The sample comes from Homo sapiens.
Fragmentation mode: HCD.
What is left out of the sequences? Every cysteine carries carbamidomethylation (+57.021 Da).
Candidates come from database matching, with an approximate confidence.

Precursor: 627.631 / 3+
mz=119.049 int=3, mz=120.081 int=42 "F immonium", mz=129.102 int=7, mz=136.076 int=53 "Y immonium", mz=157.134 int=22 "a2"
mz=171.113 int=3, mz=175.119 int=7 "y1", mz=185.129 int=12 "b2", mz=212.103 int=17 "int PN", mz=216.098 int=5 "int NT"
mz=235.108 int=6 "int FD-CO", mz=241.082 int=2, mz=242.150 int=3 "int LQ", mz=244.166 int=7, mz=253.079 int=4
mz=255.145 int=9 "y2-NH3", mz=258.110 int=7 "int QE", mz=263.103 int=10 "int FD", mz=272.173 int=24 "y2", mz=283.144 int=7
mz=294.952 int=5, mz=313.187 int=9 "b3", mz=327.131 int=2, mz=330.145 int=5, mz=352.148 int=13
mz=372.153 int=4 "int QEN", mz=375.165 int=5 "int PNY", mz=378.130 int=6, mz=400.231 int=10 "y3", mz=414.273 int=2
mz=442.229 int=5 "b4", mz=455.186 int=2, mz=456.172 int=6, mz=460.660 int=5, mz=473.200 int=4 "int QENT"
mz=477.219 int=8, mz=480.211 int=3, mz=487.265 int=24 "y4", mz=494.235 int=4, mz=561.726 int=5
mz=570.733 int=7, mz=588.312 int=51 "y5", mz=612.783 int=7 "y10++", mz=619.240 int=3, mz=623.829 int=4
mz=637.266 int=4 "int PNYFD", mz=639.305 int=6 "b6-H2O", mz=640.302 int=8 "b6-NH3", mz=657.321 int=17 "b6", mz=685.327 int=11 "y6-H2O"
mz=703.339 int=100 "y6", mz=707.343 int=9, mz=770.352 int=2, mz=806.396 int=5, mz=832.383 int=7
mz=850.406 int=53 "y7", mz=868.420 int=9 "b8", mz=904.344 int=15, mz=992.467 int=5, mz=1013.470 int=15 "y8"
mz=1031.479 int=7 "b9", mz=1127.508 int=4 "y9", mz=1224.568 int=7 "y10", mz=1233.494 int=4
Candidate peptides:
1. ALQENTPNYFDTSQPR: 99%
Modified residues: none; Calculated monoisotopic mass: 1879.8701 Da; Explained intensity: 79%; Cleavages seen: 13 of 15; Taxon: Homo sapiens; Order not fixed by the main ion series: A1-L2, N5-T6